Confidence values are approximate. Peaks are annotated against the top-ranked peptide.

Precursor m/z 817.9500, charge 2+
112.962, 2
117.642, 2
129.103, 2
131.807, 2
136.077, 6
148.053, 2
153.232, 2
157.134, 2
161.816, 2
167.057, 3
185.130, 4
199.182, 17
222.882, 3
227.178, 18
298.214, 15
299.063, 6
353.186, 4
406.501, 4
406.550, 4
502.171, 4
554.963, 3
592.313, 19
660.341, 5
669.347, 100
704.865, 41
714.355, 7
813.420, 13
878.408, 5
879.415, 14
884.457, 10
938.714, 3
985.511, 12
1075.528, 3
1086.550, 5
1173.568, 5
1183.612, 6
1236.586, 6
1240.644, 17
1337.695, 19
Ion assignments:
y13++	669.347
y14++	704.865
y11++	592.313
y13	1337.695
b2	227.178
a2	199.182
y12	1240.644
b3	298.214
y7	813.420
y9	985.511
y8	884.457
y6	714.355
imm. Y	136.077
y11	1183.612
y13-H2O++	660.341
y10	1086.550
internal IA	185.130
internal PGPT	353.186
internal IA-CO	157.134
y1-H2O	129.103
Top hit: LIAPGPTTAVSYMSVK
Confidence: 99%
Also possible: -
PTMs: none
Calculated mass: 1633.8749 Da
Precursor mass error: +6.4 ppm
Matched intensity: 82%
Backbone bonds with an ion: 9 of 15
Protein: Protein wntless homolog (WLS, Q5T9L3)
Protein positions: 34-49
Observed mass: 1633.885 Da
Order taken from the database: S11-K16

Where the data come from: This sample is of Homo sapiens origin. Fragmentation technique: HCD.